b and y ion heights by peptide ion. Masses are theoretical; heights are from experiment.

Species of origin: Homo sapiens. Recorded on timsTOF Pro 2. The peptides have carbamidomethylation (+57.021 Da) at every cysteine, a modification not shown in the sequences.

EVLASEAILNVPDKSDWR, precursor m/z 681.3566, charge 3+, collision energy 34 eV
361.198 62 y2
413.239 100 b4
563.257 50 y4
629.314 45 b6
671.859 68 y11(2+)
806.379 43 y6
815.415 82 y14(2+)
850.934 53 y15(2+)
903.432 55 y7
907.476 60 y16(2+)

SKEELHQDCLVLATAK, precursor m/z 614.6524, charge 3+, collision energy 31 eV
319.198 31 y3
390.235 38 y4
484.228 53 b8(2+)
503.319 28 y5
559.797 47 y10(2+)
564.243 100 b9(2+)
587.304 42 b5
602.387 50 y6
620.785 46 b10(2+)
628.327 36 y11(2+)
670.319 34 b11(2+)
684.869 24 y12(2+)
715.471 31 y7
724.362 23 b6
726.861 36 b12(2+)
749.390 22 y13(2+)
813.911 34 y14(2+)
852.421 25 b7
875.502 33 y8
990.529 17 y9
1118.587 24 y10
1127.479 9 b9
1240.563 18 b10

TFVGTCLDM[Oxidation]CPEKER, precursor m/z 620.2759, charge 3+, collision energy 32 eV
249.123 62 b2
348.192 54 b3
432.257 17 y3
597.268 46 y9(2+)
658.352 63 y5
727.807 54 y11(2+)
756.318 40 y12(2+)
805.852 70 y13(2+)
818.383 100 y6
1080.445 47 y8
1353.560 37 y10

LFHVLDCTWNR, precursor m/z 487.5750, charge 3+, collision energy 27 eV
363.203 44 b6(2+)
398.219 66 b3
475.241 100 y3
497.287 80 b4
610.371 50 b5
725.398 64 b6
736.320 60 y5

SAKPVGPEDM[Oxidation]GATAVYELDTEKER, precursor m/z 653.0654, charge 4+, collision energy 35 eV
304.162 50 y2
384.224 26 b4
389.190 62 y6(2+)
432.257 34 y3
441.222 65 b9(2+)
445.733 65 y7(2+)
483.293 33 b5
540.314 50 b6
561.299 52 y4
578.769 77 b12(2+)
591.786 100 y9(2+)
662.347 76 y5
676.838 82 y11(2+)
727.362 84 y12(2+)
777.374 40 y6
791.391 26 y14(2+)
860.398 11 b17(2+)
864.909 67 y15(2+)
881.436 11 b9
890.458 44 y7
986.944 71 y17(2+)
1019.500 38 y8
1182.564 36 y9
1352.669 32 y11

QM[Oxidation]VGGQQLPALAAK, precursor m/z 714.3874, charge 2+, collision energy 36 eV
276.101 62 b2
289.187 67 y3
375.170 75 b3
432.191 53 b4
570.361 100 y6
617.271 57 b6
939.562 29 y9
996.584 57 y10
1053.605 25 y11
1139.588 73 b11
1152.674 35 y12

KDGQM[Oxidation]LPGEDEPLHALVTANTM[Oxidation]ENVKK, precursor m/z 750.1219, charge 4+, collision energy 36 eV
486.726 64 b9(2+)
488.319 46 y4
525.766 77 y9(2+)
544.240 70 b10(2+)
576.245 54 b5
608.761 71 b11(2+)
617.362 100 y5
625.824 90 y11(2+)
682.366 66 y12(2+)
689.329 84 b6
717.885 72 y13(2+)
764.397 47 y6
782.359 64 b14(2+)
786.414 32 y14(2+)
817.878 22 b15(2+)
842.956 57 y15(2+)
865.445 34 y7
874.420 57 b16(2+)
891.483 58 y16(2+)
972.445 51 b9
979.488 42 y8
1009.996 52 b19(2+)
1013.517 22 y18(2+)
1050.525 34 y9
1067.018 84 b20(2+)
1087.472 51 b10
1106.549 36 y20(2+)
1151.573 37 y10
1250.641 40 y11

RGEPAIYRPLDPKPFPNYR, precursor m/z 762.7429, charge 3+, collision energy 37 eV
226.616 56 y3(2+)
343.172 100 b3
634.841 76 b11(2+)
972.528 97 y16(2+)
1018.547 34 y8
1343.711 34 y11

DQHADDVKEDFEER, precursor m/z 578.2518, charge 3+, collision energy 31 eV
304.162 50 y2
381.152 49 b3
433.204 61 y3
526.256 51 y8(2+)
567.216 68 b5
580.273 69 y4
583.770 82 y9(2+)
641.283 100 y10(2+)
650.776 81 b11(2+)
676.802 53 y11(2+)
682.243 42 b6
695.299 73 y5
745.331 19 y12(2+)
781.311 83 b7
824.342 59 y6
909.406 87 b8
952.437 22 y7
1051.505 50 y8
1281.559 45 y10

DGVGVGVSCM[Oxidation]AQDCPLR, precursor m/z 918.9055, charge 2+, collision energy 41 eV
329.146 49 b4
385.256 43 y3
485.235 100 b6
545.286 53 y4
584.304 50 b7
660.313 58 y5
788.372 28 y6
831.367 76 b9
1253.507 30 y10
1409.597 28 y12

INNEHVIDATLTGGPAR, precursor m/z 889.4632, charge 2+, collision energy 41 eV
343.209 67 y3
457.252 45 y5
558.299 56 y6
608.279 47 b5
707.347 47 b6
820.431 38 b7
843.468 37 y9
935.458 100 b8
958.495 76 y10
1071.579 49 y11
1170.648 49 y12
1220.627 16 b11
1307.707 40 y13